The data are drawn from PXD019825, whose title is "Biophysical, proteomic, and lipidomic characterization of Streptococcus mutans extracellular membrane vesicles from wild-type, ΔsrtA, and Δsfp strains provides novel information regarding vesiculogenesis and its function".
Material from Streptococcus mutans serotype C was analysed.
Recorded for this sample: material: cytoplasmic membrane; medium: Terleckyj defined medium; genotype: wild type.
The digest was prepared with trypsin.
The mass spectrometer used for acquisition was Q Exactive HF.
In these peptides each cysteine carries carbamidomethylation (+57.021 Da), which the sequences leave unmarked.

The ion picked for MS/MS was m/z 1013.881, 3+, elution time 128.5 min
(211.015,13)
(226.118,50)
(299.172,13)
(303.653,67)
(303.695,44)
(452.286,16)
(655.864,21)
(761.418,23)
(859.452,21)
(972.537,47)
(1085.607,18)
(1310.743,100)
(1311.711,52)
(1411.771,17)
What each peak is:
- y(8), 859.452
- y(9), 972.537
- y(10), 1085.607
- y(12), 1310.743
- y(12)^2, 655.864
- y(13), 1411.771
- b(12)-H2O, 1311.711
- internal-PQ, 226.118
- internal-PQIL, 452.286
Ranking: {"EGITALQM(+15.99)DIKIEGITPQILEEALAQAK": "60%"}
Neutral mass: 3038.621 Da